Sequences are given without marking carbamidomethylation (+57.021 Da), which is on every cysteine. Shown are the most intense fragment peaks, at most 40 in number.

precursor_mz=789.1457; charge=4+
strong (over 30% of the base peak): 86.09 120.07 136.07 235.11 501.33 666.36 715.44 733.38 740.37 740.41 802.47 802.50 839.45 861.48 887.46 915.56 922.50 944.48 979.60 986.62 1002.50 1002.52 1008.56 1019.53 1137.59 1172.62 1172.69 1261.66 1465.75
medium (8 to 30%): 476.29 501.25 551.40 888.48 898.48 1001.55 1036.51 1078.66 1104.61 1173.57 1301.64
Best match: RTLSSSTQASIEIDSLYEGIDFYTSITR
Match confidence: 90%
PTMs: none | Elemental formula: C137H217N35O50 | Intensity explained: 26% | Bond coverage: 9 of 27 | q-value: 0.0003 | Precursor neutral mass: 3152.554 Da | Order not shown by the fragments: R1-T7, Q8-S10, I11-E12, I13-Y17, G19-I20, Y23-T24, S25-R28
Peak annotations:
y4 476.29
y6 740.41
y7 887.46
y8 1002.50
y10 1172.62
y11 1301.64
b7 733.38
b10 1019.53
b12 1261.66
b10-H2O 2+ 501.25

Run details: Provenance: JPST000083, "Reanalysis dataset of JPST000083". The origin of the sample is Homo sapiens. The sample: strain: 414C2 induced pluripotent stem cell line; material: cells. Proteins were proteolysed with trypsin. Mass spectrometer used: TripleTOF 5600.